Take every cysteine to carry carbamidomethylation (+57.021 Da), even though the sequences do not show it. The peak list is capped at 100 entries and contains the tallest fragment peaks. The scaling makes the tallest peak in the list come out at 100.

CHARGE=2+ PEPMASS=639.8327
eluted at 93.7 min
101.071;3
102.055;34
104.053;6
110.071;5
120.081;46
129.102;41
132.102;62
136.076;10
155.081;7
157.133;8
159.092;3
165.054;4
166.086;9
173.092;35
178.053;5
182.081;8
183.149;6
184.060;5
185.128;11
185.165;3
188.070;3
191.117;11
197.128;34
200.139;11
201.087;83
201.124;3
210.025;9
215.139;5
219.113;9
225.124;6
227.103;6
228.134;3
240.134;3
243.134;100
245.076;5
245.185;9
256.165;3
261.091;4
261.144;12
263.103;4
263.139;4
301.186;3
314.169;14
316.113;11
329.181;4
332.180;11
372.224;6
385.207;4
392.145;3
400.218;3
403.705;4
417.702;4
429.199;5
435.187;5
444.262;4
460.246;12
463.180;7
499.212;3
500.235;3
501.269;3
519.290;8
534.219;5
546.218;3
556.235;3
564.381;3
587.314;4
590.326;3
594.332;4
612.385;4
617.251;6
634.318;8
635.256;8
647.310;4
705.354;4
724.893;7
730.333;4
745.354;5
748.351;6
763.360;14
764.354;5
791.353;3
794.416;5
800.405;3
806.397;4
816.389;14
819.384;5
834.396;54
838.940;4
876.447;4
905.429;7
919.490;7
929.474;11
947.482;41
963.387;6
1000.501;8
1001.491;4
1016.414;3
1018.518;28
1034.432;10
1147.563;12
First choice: AKTAFDEAIAEL (almost certain, 99%)
Modified residues: none; Chemical formula: C57H91N13O20; Theoretical neutral mass: 1277.6503 Da; Precursor error: +0.4 ppm; Observed mass: 1277.651 Da; Residues whose order the peaks leave open: A1-K2
Assignments:
243.134  y2-H2O+
201.087  internal EA
132.102  y1+
834.396  b8+
120.081  imm(F)
947.482  b9+
173.092  internal TA
102.055  imm(E)
1018.518  b10+
816.389  b8-H2O+
314.169  y3-H2O+
763.360  b7+
261.144  y2+
1147.563  b11+
185.128  internal AI
200.139  b2+
316.113  internal DEA
929.474  b9-H2O+
191.117  internal AF-CO
332.180  y3+
219.113  internal AF
157.133  internal AI-CO
634.318  b6+
1000.501  b10-H2O+
519.290  b5+
463.180  internal AFDE
919.490  a9+
155.081  internal TA-H2O
372.224  b4+
245.076  internal DE
429.199  internal DEAI
745.354  b7-H2O+
435.187  internal TAFD
417.702  b8++
806.397  a8+
1001.491  b10-NH3+
263.103  internal FD
385.207  internal EAIA
392.145  internal FDE
301.186  b3+
256.165  internal AIA

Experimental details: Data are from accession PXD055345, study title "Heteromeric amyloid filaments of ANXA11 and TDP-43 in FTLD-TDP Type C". In terms of species, the sample is from Homo sapiens. Conditions of this sample: material: prefrontal cortex, sarkosyl-insoluble filament extract; clinical group: FTLD-TDP type C; extract: sarkosyl-insoluble, chymotrypsin digest; fraction: 2. Cleaved with chymotrypsin. The peptide ions were fragmented by HCD; the mass spectrometer was Q Exactive Plus.